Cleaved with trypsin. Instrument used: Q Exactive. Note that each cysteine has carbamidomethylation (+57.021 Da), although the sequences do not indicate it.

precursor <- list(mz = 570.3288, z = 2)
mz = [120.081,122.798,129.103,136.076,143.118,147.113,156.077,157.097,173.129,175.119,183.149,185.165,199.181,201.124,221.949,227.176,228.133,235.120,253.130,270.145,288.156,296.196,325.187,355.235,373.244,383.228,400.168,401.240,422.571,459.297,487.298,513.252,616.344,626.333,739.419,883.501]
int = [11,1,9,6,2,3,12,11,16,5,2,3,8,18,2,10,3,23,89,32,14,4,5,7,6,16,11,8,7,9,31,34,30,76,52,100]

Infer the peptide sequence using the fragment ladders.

The 2+ precursor at m/z 570.3288 corresponds to a neutral mass of 1138.643 Da.

y-ion ladder, read starting at the C-terminus, from H2O plus a proton (19.018):
y1 156.077: +137.059 = H
y2 253.130: +97.053 = P
y3 400.168: +147.038 = M(+15.99)
y4 513.252: +113.084 = L/I
y5 626.333: +113.081 = L/I
y6 739.419: +113.086 = L/I
Last y ion to MH+: 400.23 = an unassigned stretch

Start at 1.007 (a proton) and follow the b series from the N-terminus:
b2 201.124: +200.117 = a gap that could be L/I + S, or T + V
b3 288.156: +87.032 = S
b4 401.240: +113.084 = L/I

Putting the steps together: <200.117>SLLLLM[+15.9949]PH. This is not a full sequence. Leu and Ile weigh the same, so both are written L.

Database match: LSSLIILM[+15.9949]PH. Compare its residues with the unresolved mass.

200.117: LS, 200.116 by calculation
Peptide mass: 1138.642 Da (calculated).

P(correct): 0.99
Assignments: y1 (156.08) | y2 (253.13) | y3 (400.17) | y4 (513.25) | y5 (626.33) | y6 (739.42) | b2 (201.12) | b3 (288.16) | b4 (401.24) | y2-H2O (235.12) | b3-H2O (270.15) | b4-H2O (383.23) | a2 (173.13) | a4 (373.24) | internal-LI-CO (199.18) | internal-LI (227.18) | internal-IILM[+15.9949] (487.30)